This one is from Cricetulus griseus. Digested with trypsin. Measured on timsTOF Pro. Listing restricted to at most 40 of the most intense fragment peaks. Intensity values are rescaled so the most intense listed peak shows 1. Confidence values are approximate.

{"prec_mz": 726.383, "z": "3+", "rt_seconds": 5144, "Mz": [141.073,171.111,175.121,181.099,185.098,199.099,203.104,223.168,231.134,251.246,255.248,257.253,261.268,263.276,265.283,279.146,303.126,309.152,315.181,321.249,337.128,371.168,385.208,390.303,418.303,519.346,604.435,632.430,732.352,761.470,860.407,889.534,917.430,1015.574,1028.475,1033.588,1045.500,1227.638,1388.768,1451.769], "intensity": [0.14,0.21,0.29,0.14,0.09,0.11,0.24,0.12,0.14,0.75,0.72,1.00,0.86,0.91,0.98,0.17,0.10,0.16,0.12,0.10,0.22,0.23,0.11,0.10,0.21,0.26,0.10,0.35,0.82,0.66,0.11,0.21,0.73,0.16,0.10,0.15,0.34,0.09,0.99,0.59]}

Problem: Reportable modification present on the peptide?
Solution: Yes, it carries a TMTpro tag on the N-terminus.

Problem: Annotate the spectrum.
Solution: 175.121: y1 +R, 732.352: y6, 860.407: y7 +Q, 917.430: y8 +G, 1045.500: y9 +Q, 418.303: b1 +(+304.21)-L, 519.346: b2 +T, 632.430: b3 +L, 761.470: b4 +E, 889.534: b5 +Q, 1033.588: b7 +GS, 309.152: y5-18^2+, 1028.475: y9-17, 1015.574: b7-18, 390.303: a1, 604.435: a3

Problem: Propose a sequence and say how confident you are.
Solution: (+304.21)-LTLEQGSVQGQPTETER - 0.99

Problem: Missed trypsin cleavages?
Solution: Zero missed sites.

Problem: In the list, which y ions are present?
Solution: y1, y6, y7, y8 and y9.